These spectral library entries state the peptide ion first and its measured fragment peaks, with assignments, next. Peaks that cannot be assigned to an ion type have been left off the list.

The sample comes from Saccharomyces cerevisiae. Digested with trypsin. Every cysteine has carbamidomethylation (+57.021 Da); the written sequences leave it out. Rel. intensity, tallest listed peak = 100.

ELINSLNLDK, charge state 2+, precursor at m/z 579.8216
916.510 : 54 (y8)
899.480 : 8 (y8-NH3)
803.424 : 100 (y7)
786.400 : 34 (y7-NH3)
785.420 : 6 (y7-H2O)
689.382 : 46 (y6)
602.351 : 18 (y5)
539.282 : 5 (b5-H2O)
489.267 : 31 (y4)
472.237 : 5 (y4-NH3)
456.245 : 3 (int. LNLD)
429.211 : 9 (int. NSLN)
428.248 : 4 (int. LINS)
375.224 : 17 (y3)
343.160 : 5 (int. NLD)
338.208 : 7 (b3-H2O)
315.166 : 15 (int. INS)
297.157 : 6 (int. INS-H2O)
262.140 : 20 (y2)
243.134 : 44 (b2)
228.134 : 22 (int. IN)
225.123 : 14 (b2-H2O)
215.139 : 89 (a2)
202.083 : 7 (int. NS)
201.123 : 4 (int. SL)
200.139 : 6 (int. IN-CO)
183.113 : 6 (int. SL-H2O)
173.128 : 9 (int. SL-CO)
147.113 : 12 (y1)
130.086 : 6 (y1-NH3)
129.102 : 13 (y1-H2O)
Match probability: 99%

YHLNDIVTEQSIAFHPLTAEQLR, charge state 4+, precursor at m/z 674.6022
1282.677 : 12 (y11)
1064.583 : 16 (y9)
927.525 : 100 (y8)
920.982 : 14 (y16²⁺)
855.433 : 17 (b7)
805.935 : 8 (y14²⁺)
797.422 : 13 (y14-NH3²⁺)
756.367 : 46 (b6)
741.906 : 16 (y13²⁺)
728.371 : 13 (a6)
717.382 : 17 (y6)
698.394 : 6 (y12²⁺)
643.284 : 31 (b5)
641.849 : 14 (y11²⁺)
532.798 : 8 (y9²⁺)
414.217 : 6 (b3)
386.215 : 8 (a3)
356.173 : 7 (int. AFH)
343.160 : 7 (int. LND)
301.127 : 9 (b2)
272.162 : 9 (int. SIA)
231.097 : 10 (int. TE)
201.123 : 8 (int. VT)
173.128 : 13 (int. VT-CO)
173.092 : 13 (int. TA)
Match probability: 99%

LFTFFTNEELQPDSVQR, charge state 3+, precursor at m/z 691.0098
1111.505 : 7 (b9-H2O)
983.452 : 6 (b8-NH3)
942.485 : 6 (y8)
829.414 : 14 (y7)
812.387 : 5 (y7-NH3)
811.410 : 5 (y7-H2O)
701.358 : 100 (y6)
604.305 : 11 (y5)
489.277 : 23 (y4)
362.204 : 3 (b3)
351.182 : 15 (y6²⁺)
261.159 : 7 (b2)
249.120 : 4 (int. FT)
244.091 : 5 (int. NE)
242.151 : 4 (int. LQ)
233.164 : 17 (a2)
221.128 : 5 (int. FT-CO)
213.086 : 4 (int. PD)
175.118 : 10 (y1)
Match probability: 99%

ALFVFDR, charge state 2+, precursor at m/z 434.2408
796.442 : 5 (y6)
683.351 : 100 (y5)
666.320 : 3 (y5-NH3)
536.283 : 46 (y4)
437.214 : 50 (y3)
420.188 : 15 (y3-NH3)
332.198 : 5 (b3)
290.145 : 5 (y2)
273.120 : 9 (y2-NH3)
263.103 : 6 (int. FD)
247.144 : 8 (int. FV)
219.149 : 30 (int. FV-CO)
185.128 : 23 (b2)
175.118 : 46 (y1)
158.092 : 4 (y1-NH3)
157.133 : 77 (a2)
120.080 : 56 (F immonium)
Match probability: 99%